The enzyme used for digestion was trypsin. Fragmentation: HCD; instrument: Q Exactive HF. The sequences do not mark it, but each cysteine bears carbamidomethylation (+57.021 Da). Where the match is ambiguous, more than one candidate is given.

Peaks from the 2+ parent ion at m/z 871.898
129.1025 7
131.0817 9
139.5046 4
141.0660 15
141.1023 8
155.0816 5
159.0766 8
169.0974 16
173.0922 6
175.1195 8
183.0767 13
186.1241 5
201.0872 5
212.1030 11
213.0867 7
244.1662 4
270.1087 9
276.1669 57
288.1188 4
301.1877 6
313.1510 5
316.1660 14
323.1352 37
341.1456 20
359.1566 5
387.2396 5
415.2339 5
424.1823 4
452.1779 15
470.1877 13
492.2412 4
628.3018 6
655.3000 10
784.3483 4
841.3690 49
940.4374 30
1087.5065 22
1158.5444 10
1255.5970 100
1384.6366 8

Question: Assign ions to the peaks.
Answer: 175.1195 y1 +R, 276.1669 y2 +T, 492.2412 y4 +TD, 655.3000 y5 +Y, 784.3483 y6 +E, 841.3690 y7 +G, 940.4374 y8 +V, 1087.5065 y9 +F, 1158.5444 y10 +A, 1255.5970 y11 +P, 628.3018 y11^2, 1384.6366 y12 +E, 201.0872 b2 +EA, 359.1566 b4 +GT, 183.0767 b2-18, 341.1456 b4-18, 470.1877 b5-18, 173.0922 a2, 131.0817 int GT-28, 141.0660 int GT-18, 141.1023 int PA-28, 159.0766 int GT, 169.0974 int PA, 270.1087 int GTE-18, 288.1188 int GTE, 316.1660 int PAF, 415.2339 int PAFV

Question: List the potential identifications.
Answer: {"EAGTEPAFVGEYTDTR": "almost certain, 99%"}

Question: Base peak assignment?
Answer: m/z 1255.5970 = y11; the last 11 residues (PAFVGEYTDTR), charge 1+.